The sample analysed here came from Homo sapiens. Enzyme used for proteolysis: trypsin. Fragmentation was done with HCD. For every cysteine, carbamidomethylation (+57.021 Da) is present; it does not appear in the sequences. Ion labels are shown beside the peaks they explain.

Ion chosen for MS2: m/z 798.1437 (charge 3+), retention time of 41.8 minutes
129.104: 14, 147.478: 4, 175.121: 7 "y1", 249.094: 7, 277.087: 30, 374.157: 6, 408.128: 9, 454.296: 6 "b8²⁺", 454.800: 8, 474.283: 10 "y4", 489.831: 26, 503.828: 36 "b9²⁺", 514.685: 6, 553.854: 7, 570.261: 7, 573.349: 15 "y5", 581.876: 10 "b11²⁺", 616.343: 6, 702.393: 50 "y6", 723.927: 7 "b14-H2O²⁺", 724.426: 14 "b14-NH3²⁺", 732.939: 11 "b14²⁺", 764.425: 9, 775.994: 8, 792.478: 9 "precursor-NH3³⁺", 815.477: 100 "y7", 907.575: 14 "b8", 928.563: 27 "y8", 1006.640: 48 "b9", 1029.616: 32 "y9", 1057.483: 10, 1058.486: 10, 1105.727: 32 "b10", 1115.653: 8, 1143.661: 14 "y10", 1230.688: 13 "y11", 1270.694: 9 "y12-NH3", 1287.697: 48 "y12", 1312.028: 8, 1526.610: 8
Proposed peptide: IKDRLPLAVVGSNTIIEVNGKR
Assignment confidence: firm
Modified residues: none; Chemical formula: C105H186N32O31; Calculated mass: 2391.3962 Da; Bond coverage: 12 of 21; Order not fixed by the main ion series: I1-A8, N19-K21